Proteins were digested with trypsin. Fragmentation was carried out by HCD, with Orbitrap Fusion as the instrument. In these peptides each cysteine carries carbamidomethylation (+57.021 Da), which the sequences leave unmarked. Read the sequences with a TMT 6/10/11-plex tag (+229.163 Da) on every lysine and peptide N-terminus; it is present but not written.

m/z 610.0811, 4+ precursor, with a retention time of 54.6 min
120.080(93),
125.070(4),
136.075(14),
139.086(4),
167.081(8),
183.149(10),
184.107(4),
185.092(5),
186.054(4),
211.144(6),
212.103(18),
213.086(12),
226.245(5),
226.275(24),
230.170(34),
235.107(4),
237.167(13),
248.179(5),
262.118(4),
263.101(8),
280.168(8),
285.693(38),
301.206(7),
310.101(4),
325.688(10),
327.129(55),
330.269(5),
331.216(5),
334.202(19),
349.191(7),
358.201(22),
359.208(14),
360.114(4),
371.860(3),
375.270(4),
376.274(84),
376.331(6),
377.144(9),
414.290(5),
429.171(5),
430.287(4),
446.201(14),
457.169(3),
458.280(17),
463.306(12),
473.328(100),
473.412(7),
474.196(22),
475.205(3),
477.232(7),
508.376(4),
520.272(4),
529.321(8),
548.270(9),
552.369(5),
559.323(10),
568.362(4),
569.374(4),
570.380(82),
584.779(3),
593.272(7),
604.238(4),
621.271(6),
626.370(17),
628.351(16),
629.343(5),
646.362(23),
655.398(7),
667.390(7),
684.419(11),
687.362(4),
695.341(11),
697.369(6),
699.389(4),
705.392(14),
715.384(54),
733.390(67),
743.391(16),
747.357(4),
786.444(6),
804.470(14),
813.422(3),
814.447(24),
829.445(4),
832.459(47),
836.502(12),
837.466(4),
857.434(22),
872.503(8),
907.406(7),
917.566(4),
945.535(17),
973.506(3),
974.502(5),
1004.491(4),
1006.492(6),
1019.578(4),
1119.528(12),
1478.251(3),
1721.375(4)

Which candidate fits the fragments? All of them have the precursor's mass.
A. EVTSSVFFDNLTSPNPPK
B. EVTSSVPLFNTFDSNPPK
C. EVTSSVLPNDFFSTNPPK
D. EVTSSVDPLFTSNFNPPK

EVTSSVLPNDFFSTNPPK, option C. b and y ion matches: 12 for A, 12 for B, 15 for C and 13 for D.

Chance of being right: 99%
Matched peaks:
376.274,y1 +K
473.328,y2 +P
237.167,y2^2
570.380,y3 +P
285.693,y3^2
684.419,y4 +N
872.503,y6 +ST
1019.578,y7 +F
359.208,b1 +E
458.280,b2 +V
559.323,b3 +T
646.362,b4 +S
733.390,b5 +S
832.459,b6 +V
945.535,b7 +L
552.369,y3-H2O
667.390,y4-NH3
334.202,y4-NH3^2
628.351,b4-H2O
715.384,b5-H2O
814.447,b6-H2O
331.216,a1
430.287,a2
705.392,a5
183.149,LP-CO internal
184.107,PN-CO internal
211.144,LP internal
212.103,PN internal
235.107,FS internal
263.101,DF internal
327.129,PND internal
377.144,NDF internal
474.196,PNDF internal
120.080,immonium F
230.170,tag ion